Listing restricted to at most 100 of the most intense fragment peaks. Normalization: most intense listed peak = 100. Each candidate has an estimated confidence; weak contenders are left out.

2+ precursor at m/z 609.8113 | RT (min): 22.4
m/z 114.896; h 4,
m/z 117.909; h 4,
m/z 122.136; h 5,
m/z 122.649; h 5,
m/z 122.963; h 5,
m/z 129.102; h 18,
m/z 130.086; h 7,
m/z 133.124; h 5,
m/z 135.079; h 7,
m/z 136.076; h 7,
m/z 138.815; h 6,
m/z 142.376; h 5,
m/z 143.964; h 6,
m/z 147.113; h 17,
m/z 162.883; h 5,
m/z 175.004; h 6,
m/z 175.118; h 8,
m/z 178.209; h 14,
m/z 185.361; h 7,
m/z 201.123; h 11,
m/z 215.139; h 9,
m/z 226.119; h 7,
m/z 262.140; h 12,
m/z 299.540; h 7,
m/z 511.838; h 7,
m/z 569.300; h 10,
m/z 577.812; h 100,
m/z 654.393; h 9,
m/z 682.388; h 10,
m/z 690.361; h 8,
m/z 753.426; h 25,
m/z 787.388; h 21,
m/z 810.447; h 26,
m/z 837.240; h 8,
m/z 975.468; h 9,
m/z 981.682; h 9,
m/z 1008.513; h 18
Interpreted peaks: 147.113 = y1 +K, 262.140 = y2 +D, 569.300 = b5, 682.388 = b6 +L, 753.426 = b7 +A, 810.447 = b8 +G, 129.102 = y1-H2O, 130.086 = y1-NH3, 1008.513 = b10-CH4SO, 654.393 = a6, 577.812 = prec-CH4SO++
Plausible peptides:
* RDLSPLAGM[Oxidation]DK, very strong
Theoretical neutral mass: 1217.6074 Da
Cleavages seen: 6 of 10
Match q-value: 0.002
Species: Flavobacterium johnsoniae
Observed mass: 1217.608 Da
Order not fixed by the main ion series: R1-P5

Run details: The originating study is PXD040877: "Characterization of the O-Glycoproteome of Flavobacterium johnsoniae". Derived from Flavobacterium johnsoniae UW101. enzyme=trypsin. The mass spectrometer used for acquisition was Orbitrap Fusion Lumos.